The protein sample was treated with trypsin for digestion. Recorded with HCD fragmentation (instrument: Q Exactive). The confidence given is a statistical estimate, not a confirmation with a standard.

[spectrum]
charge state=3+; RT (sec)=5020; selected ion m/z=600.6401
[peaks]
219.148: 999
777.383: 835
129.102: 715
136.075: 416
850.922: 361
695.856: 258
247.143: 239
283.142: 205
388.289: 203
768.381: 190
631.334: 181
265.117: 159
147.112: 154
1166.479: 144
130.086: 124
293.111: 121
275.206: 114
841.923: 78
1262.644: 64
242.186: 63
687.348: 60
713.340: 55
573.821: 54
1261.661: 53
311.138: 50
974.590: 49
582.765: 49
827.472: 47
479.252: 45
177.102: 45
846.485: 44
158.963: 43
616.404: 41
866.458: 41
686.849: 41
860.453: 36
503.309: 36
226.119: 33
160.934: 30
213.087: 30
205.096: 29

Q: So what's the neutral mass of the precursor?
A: 1798.898 Da, the result of (m/z minus 1.00728) times 3.

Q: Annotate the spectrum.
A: a2 (219.148), y13^2 (777.383), y1-H2O (129.102), immonium Y (136.075), y14^2 (850.922), y12^2 (695.856), b2 (247.143), internal FY-CO (283.142), y3 (388.289), y13-H2O^2 (768.381), y11^2 (631.334), internal YE-CO (265.117), y1 (147.112), b10-H2O (1166.479), y1-NH3 (130.086), internal YE (293.111), y2 (275.206), y14-H2O^2 (841.923), internal LK (242.186), y12-NH3^2 (687.348), y10^2 (573.821), y11 (1261.661), internal FY (311.138), y8 (974.590), y7 (846.485), y5 (616.404), y12-H2O^2 (686.849)

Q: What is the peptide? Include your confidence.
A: VFYEDGDKETLDLKK [very strong]